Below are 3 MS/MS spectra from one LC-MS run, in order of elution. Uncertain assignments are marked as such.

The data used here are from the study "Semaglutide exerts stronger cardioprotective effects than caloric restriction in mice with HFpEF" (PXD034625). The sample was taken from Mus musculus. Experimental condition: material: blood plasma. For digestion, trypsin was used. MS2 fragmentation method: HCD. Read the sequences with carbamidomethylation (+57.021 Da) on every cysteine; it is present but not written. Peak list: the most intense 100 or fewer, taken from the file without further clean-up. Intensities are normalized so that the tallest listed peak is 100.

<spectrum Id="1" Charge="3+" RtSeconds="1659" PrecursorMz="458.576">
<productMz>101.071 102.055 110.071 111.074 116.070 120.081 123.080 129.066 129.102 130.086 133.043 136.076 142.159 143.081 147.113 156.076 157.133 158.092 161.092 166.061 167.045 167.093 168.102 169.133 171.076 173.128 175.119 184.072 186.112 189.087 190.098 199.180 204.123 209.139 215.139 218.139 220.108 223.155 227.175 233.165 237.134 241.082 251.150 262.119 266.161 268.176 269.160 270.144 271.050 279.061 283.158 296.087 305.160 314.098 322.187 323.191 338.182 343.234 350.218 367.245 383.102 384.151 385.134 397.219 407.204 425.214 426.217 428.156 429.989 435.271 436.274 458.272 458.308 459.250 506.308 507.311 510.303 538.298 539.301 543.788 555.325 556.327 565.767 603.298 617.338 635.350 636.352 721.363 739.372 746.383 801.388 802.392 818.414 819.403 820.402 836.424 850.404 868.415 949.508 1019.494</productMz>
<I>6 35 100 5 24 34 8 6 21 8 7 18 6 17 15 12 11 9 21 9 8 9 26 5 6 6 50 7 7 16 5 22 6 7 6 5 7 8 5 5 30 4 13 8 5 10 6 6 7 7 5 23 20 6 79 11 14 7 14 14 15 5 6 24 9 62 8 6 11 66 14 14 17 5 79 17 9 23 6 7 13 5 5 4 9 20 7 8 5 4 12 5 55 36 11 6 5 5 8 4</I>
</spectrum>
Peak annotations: -
Matches: no reliable match

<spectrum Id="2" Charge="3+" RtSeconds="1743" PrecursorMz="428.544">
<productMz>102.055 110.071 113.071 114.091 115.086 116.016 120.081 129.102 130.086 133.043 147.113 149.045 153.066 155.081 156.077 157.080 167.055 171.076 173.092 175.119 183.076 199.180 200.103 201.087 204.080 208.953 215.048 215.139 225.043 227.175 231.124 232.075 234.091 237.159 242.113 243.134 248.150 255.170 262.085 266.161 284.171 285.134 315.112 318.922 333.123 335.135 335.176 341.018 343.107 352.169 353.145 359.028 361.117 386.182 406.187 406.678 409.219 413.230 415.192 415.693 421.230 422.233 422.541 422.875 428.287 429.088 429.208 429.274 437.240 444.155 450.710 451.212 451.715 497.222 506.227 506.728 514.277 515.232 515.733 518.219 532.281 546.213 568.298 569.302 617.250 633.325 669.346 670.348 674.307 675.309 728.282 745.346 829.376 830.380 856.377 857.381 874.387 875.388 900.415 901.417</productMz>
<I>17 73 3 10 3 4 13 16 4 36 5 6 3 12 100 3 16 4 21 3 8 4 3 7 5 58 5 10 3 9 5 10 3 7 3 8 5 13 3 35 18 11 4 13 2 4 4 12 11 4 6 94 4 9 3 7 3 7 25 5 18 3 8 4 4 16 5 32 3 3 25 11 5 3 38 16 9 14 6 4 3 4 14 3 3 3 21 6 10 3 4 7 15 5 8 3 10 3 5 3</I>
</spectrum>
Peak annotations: 156.077 -> y1, 284.171 -> y2, 421.230 -> y3, 568.298 -> y4, 669.346 -> y5, 335.176 -> y5^2, 829.376 -> y6, 415.192 -> y6^2, 900.415 -> y7, 450.710 -> y7^2, 515.232 -> y8^2, 255.170 -> b2, 266.161 -> y2-18, 406.187 -> y6-18^2, 406.678 -> y6-17^2, 506.227 -> y8-18^2, 237.159 -> b2-18, 437.240 -> b4-18, 114.091 -> a1, 227.175 -> a2, 422.541 -> parent-18^3, 173.092 -> internal EA-28, 183.076 -> internal EA-18, 201.087 -> internal EA, 204.080 -> internal AC-28, 215.139 -> internal LE-28, 232.075 -> internal AC, 234.091 -> internal CT-28, 243.134 -> internal LE, 262.085 -> internal CT, 285.134 -> internal FH, 315.112 -> internal ACT-18, 333.123 -> internal ACT, 343.107 -> internal EAC-18, 361.117 -> internal EAC, 386.182 -> internal TFH, 413.230 -> internal FHK, 514.277 -> internal TFHK, 546.213 -> internal CTFH, 102.055 -> E immonium, 110.071 -> H immonium, 120.081 -> F immonium, 133.043 -> C(cam) immonium, 157.080 -> y1 13C, 415.693 -> y6^2 13C, 422.233 -> y3 13C, 422.875 -> parent-18^3 13C, 451.212 -> y7^2 13C, 451.715 -> y7^2 13C2, 506.728 -> y8-18^2 13C, 515.733 -> y8^2 13C, 569.302 -> y4 13C, 670.348 -> y5 13C, 830.380 -> y6 13C, 901.417 -> y7 13C
Matches:
#1 [Formyl]-LLEACTFHKH (0.65)

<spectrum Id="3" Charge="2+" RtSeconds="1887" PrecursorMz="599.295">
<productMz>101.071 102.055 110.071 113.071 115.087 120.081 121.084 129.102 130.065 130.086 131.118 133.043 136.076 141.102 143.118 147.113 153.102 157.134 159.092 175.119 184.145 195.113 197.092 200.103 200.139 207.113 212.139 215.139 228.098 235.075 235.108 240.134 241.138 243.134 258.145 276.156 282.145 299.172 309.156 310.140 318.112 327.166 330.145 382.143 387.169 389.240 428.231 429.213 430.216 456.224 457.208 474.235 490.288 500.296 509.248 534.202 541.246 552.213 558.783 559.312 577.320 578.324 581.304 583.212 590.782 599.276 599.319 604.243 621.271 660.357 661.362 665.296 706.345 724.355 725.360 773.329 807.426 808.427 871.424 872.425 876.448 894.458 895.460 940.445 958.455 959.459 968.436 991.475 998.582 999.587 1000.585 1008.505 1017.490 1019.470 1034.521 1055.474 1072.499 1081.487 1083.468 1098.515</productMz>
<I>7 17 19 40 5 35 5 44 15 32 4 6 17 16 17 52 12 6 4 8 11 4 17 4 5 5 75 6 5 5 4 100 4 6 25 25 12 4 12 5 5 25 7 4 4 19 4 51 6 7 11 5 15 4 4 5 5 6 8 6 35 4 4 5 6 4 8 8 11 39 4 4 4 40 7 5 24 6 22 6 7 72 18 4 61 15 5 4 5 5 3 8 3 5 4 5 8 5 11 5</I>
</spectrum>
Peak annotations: 147.113 -> y1, 276.156 -> y2, 389.240 -> y3, 490.288 -> y4, 577.320 -> y5, 724.355 -> y6, 871.424 -> y7, 958.455 -> y8, 1072.499 -> y9, 240.134 -> b2, 327.166 -> b3, 474.235 -> b4, 621.271 -> b5, 129.102 -> y1-18, 130.086 -> y1-17, 258.145 -> y2-18, 559.312 -> y5-18, 660.357 -> y6-64, 706.345 -> y6-18, 807.426 -> y7-64, 894.458 -> y8-64, 940.445 -> y8-18, 1008.505 -> y9-64, 1055.474 -> y9-17, 309.156 -> b3-18, 310.140 -> b3-17, 456.224 -> b4-18, 457.208 -> b4-17, 604.243 -> b5-17, 212.139 -> a2, 299.172 -> a3, 590.782 -> parent-17^2, 207.113 -> internal SF-28, 215.139 -> internal TL, 235.075 -> internal M[Oxidation]S, 235.108 -> internal SF, 243.134 -> internal LE, 382.143 -> internal SFM[Oxidation], 102.055 -> E immonium, 120.081 -> F immonium, 121.084 -> F immonium 13C, 241.138 -> b2 13C, 578.324 -> y5 13C, 661.362 -> y6-64 13C, 725.360 -> y6 13C, 808.427 -> y7-64 13C, 872.425 -> y7 13C, 895.460 -> y8-64 13C, 959.459 -> y8 13C
Matches:
#1 [Delta:H(2)C(2)]-VNSFM[Oxidation]STLEK (0.85)
Mods: an acetaldehyde adduct on the N-terminus and oxidation on M5 | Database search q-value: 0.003 | Organism: Mus musculus